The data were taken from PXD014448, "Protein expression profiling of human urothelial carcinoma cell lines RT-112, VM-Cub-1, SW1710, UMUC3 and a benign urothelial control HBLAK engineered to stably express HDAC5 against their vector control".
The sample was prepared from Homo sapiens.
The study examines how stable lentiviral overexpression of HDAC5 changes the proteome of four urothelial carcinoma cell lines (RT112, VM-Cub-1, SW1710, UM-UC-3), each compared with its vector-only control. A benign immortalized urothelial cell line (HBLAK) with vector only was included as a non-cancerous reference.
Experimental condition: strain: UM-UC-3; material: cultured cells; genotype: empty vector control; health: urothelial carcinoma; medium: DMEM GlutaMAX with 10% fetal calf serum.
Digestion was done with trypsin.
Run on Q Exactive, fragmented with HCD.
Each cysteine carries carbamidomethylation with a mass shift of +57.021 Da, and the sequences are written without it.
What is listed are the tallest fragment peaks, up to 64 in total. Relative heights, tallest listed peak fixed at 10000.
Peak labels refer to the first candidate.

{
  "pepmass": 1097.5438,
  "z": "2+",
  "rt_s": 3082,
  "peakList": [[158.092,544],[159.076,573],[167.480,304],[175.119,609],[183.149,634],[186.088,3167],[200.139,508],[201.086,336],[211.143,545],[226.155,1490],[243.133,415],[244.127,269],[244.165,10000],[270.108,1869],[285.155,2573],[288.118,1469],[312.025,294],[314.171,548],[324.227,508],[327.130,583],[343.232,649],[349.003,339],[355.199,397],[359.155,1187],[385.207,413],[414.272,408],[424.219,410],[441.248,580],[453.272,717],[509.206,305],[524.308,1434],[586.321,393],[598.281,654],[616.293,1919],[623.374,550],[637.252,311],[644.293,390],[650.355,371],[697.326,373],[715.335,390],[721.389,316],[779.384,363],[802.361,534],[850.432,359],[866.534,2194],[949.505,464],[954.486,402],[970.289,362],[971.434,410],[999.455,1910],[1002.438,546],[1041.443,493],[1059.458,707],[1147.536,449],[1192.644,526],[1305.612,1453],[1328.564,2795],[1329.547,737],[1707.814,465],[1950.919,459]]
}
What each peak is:
159.08  b2
183.15  int(PL-CO)
200.14  int(AK)
201.09  int(EA)
211.14  int(PL)
226.16  y2-H2O
243.13  int(LE)
244.17  y2
270.11  b3-H2O
288.12  b3
314.17  int(LEA)
324.23  int(PLL)
327.13  int(GPGD)
343.23  y3
359.16  b4
414.27  y4
453.27  int(PLLE)
524.31  int(PLLEA)
598.28  b6-H2O
616.29  b6
623.37  int(PLLEAV)
802.36  b8
866.53  y8
1002.44  b10
1041.44  b11-H2O
1059.46  b11
1192.64  y12
1328.56  b14
1950.92  b20
Proposed peptides: {"ASEAKEGEEAGPGDPLLEAVPK": "99%"}
Chemical formula: C94H152N24O36 | Error: -3.2 ppm | Explained intensity: 64% | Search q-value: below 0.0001 | Protein: Hsp90 co-chaperone Cdc37 (CDC37, Q16543) | Location: 348-369 | Protein's organism: Homo sapiens